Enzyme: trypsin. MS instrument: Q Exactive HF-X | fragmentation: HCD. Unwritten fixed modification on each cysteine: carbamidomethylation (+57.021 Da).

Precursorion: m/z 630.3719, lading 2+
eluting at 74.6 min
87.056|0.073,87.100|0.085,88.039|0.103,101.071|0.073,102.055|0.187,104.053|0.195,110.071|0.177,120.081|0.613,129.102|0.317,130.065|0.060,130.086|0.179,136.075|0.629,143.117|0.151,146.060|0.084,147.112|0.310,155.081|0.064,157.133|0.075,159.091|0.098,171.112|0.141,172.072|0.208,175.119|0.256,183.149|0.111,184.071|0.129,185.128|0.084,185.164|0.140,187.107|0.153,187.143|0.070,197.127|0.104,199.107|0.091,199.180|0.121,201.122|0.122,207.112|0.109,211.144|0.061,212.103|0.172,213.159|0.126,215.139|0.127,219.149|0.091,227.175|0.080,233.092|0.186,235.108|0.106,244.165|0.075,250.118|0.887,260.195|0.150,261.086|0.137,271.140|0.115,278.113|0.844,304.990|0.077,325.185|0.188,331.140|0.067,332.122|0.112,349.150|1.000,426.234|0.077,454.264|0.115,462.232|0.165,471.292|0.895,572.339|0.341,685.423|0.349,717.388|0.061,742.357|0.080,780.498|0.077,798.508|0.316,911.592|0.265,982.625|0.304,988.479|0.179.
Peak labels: 147.112 is y1, 260.195 is y2, 471.292 is y4, 572.339 is y5, 685.423 is y6, 798.508 is y7, 911.592 is y8, 982.625 is y9, 278.113 is b2, 349.150 is b3, 462.232 is b4, 129.102 is y1-H2O, 130.086 is y1-NH3, 454.264 is y4-NH3, 780.498 is y7-H2O, 261.086 is b2-NH3, 331.140 is b3-H2O, 332.122 is b3-NH3, 87.056 is a1, 250.118 is a2, 157.133 is internal-AL-CO, 171.112 is internal-TP-CO, 185.128 is internal-AL, 187.143 is internal-LT-CO, 197.127 is internal-LT-H2O, 199.107 is internal-TP, 199.180 is internal-LI-CO, 207.112 is internal-YA-CO, 212.103 is internal-PN, 215.139 is internal-LT, 227.175 is internal-LI, 235.108 is internal-YA, 325.185 is internal-PNL, 426.234 is internal-LTPN, 136.075 is imm. Y
Suggested sequence: NYALILTPNLK (prob. 0.99)
PTMs: none | Elemental formula: C59H98N14O16 | Mass error: +0.6 ppm | Order not shown by the fragments: N1-Y2, P8-N9